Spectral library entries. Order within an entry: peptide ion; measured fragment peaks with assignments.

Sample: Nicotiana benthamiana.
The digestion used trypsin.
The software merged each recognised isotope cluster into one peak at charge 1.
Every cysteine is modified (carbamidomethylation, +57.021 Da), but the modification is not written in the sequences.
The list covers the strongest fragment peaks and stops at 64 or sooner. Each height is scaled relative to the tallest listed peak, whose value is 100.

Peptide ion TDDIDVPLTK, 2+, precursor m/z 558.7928
116.071 5
129.066 6
129.102 10 y1-H2O+
136.076 7
145.097 8
147.113 9 y1+
159.113 6
161.092 5
169.133 17
171.076 13
171.113 14
173.092 6
173.128 29
175.119 12
181.097 6
183.149 23
185.165 10
189.087 20 a2+
197.128 11
199.108 16
201.123 16
211.144 19
213.160 7
217.082 20 b2+
244.165 6
248.160 7 y2+
252.134 11
270.145 16
312.192 12
332.109 32 b3+
341.219 9
365.218 5
369.213 17
383.228 11
433.737 14
434.236 15
454.302 9
458.297 45 y4+
465.276 17
480.264 6
482.298 10
521.267 46
570.360 5
581.303 5
630.346 5
634.351 80
640.297 14
672.392 36 y6+
733.421 83
753.382 19
785.476 13 y7+
791.367 15
804.457 62
831.399 5
832.489 7
887.493 14
900.504 25 y8+
905.408 6
905.505 88
915.488 10
918.430 28
929.552 9
1002.557 100
1015.529 6 y9+
Probability: 0.99

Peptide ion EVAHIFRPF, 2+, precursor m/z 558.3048
102.055 3 a1+
110.071 20 immonium H
120.081 20 immonium F
129.102 7
136.075 9
143.118 13
147.113 7
171.112 8
175.119 5
181.108 4
183.112 9
199.180 3
200.139 8
201.123 43 a2+
209.103 10
211.107 7 b2-H2O+
226.118 3
227.175 3
228.134 36
229.117 15 b2+
263.139 8 y2+
283.144 4
286.141 4
288.203 23
296.196 7
300.154 4 b3+
338.207 3
341.218 18
362.203 4
391.209 6
409.278 4
410.283 5
417.258 3 internal-IFR
419.201 8 b4-H2O+
419.238 4 y3+
432.245 50
437.214 8 b4+
463.250 8
547.272 10
566.308 30 y4+
576.335 10
627.385 3
636.336 4
650.358 5
660.355 10
661.358 18
679.392 43 y5+
707.377 7
739.398 12
773.439 7
774.442 20
778.409 4
816.450 57 y6+
853.466 4 b7+
886.450 8
887.491 45 y7+
888.513 9
891.492 4
944.548 6
950.515 6 b8+
986.553 4 y8+
1001.568 13
1097.587 43
1115.598 100 precursor+
Probability: 0.99

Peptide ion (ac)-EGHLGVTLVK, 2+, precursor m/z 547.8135
101.071 6
102.055 11 immonium E
110.071 26 immonium H
112.112 9
120.081 26
128.071 5
129.102 46 y1-H2O+
130.086 28 y1-NH3+
136.076 25
147.113 60 y1+
155.082 5
157.133 6
169.133 13
173.128 7
175.119 28
197.129 8
199.107 23
201.123 25
218.150 9
227.102 9
239.139 7
246.181 16 y2+
261.156 5
265.118 6
275.175 20
317.219 5
330.120 5
335.150 7
338.147 8 a3+
348.130 17 b3-H2O+
354.165 7
366.141 44 b3+
373.223 5
456.293 6
460.313 5 y4+
461.214 7 b4-H2O+
479.223 11 b4+
529.228 13
536.245 11 b5+
616.402 45 y6+
635.314 12 b6+
642.316 16
700.339 8
718.352 24 b7-H2O+
729.486 33 y7+
736.360 14 b7+
756.316 5
780.403 7
791.386 14
813.427 5
831.434 20 b8-H2O+
838.526 22
849.443 14 b8+
866.544 24 y8+
867.435 21
890.435 7
894.471 13
923.566 9 y9+
948.519 9 b9+
1058.598 16
1076.519 6
1076.611 40
1094.536 22
1094.621 100 precursor+
Probability: 0.85

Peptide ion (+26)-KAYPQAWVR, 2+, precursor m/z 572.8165
101.071 5 immonium Q
110.071 8
110.096 8
120.081 13
127.123 19 a1+
129.102 17
130.086 5
133.061 6
136.076 16 immonium Y
143.118 33
147.113 12
155.118 27 b1+
158.092 6 y1-NH3+
171.113 23
173.128 4
175.119 46 y1+
181.133 5
183.113 5
183.149 9
185.165 8
197.128 5
199.181 4
200.139 6
201.124 6
209.128 5 b2-NH3+
211.144 8
213.160 5
215.139 8
226.155 9 b2+
227.175 5
233.131 5
257.161 9 y2-NH3+
261.125 6
288.203 11
298.212 8
328.199 7
329.201 7
361.224 5 a3+
371.207 6 b3-H2O+
372.193 4 b3-NH3+
389.217 11 b3+
402.282 6
500.265 16
517.309 5
555.368 5
604.305 6
630.393 12
676.326 5
729.464 6
756.414 87 y6+
760.396 7
770.427 5
775.394 5
844.488 12
899.401 5
902.468 8
919.477 55 y7+
933.458 17
955.520 7
973.531 39
990.513 30 y8+
1016.531 4
1072.601 6
1127.599 100
Probability: 0.85